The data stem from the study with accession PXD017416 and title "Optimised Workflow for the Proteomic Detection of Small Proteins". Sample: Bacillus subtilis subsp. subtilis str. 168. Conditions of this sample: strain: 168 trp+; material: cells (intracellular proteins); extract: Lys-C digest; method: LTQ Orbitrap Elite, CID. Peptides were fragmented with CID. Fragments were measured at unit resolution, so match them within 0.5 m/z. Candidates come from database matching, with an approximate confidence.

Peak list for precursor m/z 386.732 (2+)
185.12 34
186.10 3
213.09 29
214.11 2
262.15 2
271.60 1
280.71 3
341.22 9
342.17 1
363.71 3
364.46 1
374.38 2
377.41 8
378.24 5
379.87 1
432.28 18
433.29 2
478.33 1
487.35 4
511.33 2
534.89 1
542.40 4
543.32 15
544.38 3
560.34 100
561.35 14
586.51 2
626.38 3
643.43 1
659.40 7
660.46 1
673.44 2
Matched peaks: 262.15 y2 +DK; 432.28 y4 +GI; 560.34 y5 +Q; 280.71 y5 2+; 659.40 y6 +V; 213.09 b2 +LV; 341.22 b3 +Q; 511.33 b5 +GI; 626.38 b6 +D; 542.40 y5-H2O; 543.32 y5-NH3; 185.12 a2; 433.29 y4 isotope; 544.38 y5-NH3 isotope; 561.35 y5 isotope; 660.46 y6 isotope
Best candidate: LVQGIDK
Confidence: 98%
PTMs: none
Theoretical neutral mass: 771.4491 Da
Share of listed intensity explained: 86%
Bond coverage: 5 of 6
From protein: Nucleotide-binding protein BSU11020 (yitK, O06746)
Location: 99-105
Organism: Bacillus subtilis
Neutral mass: 771.449 Da